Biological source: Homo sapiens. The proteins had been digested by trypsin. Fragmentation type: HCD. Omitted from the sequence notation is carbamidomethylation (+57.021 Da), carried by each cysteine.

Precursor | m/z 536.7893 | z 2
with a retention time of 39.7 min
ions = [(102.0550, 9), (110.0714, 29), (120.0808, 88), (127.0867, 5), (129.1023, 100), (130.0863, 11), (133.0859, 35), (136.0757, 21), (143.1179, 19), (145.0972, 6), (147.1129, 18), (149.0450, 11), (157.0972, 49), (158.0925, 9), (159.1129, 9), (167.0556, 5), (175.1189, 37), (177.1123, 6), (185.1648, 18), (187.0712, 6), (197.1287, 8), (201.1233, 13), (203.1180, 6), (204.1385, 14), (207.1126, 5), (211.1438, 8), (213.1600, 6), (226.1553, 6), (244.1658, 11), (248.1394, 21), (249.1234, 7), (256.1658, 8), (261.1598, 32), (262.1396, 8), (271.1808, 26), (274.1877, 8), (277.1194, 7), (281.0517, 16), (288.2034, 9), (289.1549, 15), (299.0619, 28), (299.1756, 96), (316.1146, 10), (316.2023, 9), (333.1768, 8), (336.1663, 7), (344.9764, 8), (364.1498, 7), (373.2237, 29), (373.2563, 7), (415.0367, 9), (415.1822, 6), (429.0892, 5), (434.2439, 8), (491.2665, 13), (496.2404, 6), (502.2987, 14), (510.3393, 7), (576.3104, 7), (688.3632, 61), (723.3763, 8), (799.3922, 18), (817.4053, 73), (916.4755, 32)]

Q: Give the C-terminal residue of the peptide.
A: Arginine (R)

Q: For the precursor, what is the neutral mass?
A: By the relation M = (m/z − 1.00728) × 2, M is 1071.564 Da.

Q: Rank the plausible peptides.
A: (+43.01)-LVEGEEVVR
Confidence in the match: 99%

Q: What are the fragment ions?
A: 175.1189 [y1], 274.1877 [y2], 373.2563 [y3], 502.2987 [y4], 688.3632 [y6], 817.4053 [y7], 916.4755 [y8], 157.0972 [b1], 256.1658 [b2], 158.0925 [y1-NH3], 129.1023 [a1], 316.1146 [internal EGE], 415.1822 [internal VEGE], 102.0550 [imm E]

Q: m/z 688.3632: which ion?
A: m/z 688.3632 corresponds to y6, i.e. the last 6 residues (GEEVVR), charge 1+.